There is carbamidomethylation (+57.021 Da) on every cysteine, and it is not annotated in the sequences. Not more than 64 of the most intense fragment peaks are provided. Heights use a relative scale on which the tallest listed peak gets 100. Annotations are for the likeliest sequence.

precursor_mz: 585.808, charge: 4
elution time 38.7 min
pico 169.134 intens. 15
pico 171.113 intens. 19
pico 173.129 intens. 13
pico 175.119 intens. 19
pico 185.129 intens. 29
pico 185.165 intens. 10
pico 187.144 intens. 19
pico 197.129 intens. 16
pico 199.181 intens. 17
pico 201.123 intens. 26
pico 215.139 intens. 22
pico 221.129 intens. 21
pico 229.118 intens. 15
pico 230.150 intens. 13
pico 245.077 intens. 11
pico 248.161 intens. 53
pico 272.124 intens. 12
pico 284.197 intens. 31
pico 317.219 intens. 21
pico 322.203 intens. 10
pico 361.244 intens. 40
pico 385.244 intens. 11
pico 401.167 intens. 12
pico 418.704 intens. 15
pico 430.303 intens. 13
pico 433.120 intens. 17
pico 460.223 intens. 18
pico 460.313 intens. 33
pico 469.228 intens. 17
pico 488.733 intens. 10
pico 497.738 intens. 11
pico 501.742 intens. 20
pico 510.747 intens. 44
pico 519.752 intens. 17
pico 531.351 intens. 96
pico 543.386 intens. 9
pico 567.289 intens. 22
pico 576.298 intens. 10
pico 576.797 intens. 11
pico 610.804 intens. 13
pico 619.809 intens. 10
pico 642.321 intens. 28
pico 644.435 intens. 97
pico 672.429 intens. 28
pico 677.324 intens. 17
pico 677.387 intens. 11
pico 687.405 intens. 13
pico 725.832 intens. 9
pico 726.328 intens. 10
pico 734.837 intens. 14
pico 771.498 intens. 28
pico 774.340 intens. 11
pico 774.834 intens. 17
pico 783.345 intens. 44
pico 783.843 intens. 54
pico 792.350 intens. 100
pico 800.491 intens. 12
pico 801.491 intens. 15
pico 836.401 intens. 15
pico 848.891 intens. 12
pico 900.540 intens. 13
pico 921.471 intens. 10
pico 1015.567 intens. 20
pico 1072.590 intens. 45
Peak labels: [(248.161, "y2 +TK"), (361.244, "y3 +L"), (460.313, "y4 +V"), (531.351, "y5 +A"), (644.435, "y6 +I"), (642.321, "b5"), (836.401, "b7 +GH"), (418.704, "b7++"), (469.228, "b8++ +T"), (519.752, "b9++ +T"), (576.298, "b10++ +L"), (619.809, "b11++ +S"), (677.324, "b12++ +D"), (734.837, "b13++ +D"), (792.350, "b14++ +D"), (848.891, "b15++ +I"), (230.150, "y2-H2O"), (460.223, "b8-H2O++"), (510.747, "b9-H2O++"), (567.289, "b10-H2O++"), (610.804, "b11-H2O++"), (725.832, "b13-H2O++"), (726.328, "b13-NH3++"), (783.345, "b14-H2O++"), (783.843, "b14-NH3++"), (171.113, "int(AV)"), (173.129, "int(LS-CO)"), (185.129, "int(IA)"), (187.144, "int(TL-CO)"), (197.129, "int(TL-H2O)"), (201.123, "int(LS)"), (215.139, "int(TL)"), (229.118, "int(ID)"), (284.197, "int(IAV)"), (385.244, "int(AVLT)"), (433.120, "int(SDDD)"), (576.797, "b10++ M+1")]
Candidate: QREIDGHTTLSDDDIIAVLTK, 99%
Modified residues: none
Chemical formula: C99H166N28O37
Theoretical neutral mass: 2339.1969 Da
Share of listed intensity explained: 71%
From protein: Glutamyl-tRNA amidotransferase (VSAL_I2695, B6EM16)
Residues: 35-55
Taxon: Aliivibrio salmonicida
Precursor neutral mass: 2339.203 Da
Residues the ladder does not order: Q1-D5, G6-H7, T20-K21

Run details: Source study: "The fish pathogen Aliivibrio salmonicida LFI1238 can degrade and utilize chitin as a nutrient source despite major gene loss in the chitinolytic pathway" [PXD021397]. The sample material stems from Aliivibrio salmonicida LFI1238. Conditions of this sample: strain: LFI1238; medium: minimal medium with 1% beta-chitin as sole carbon source; time: mid-exponential phase. Protease for the digest: trypsin. These are HCD spectra acquired on Q Exactive.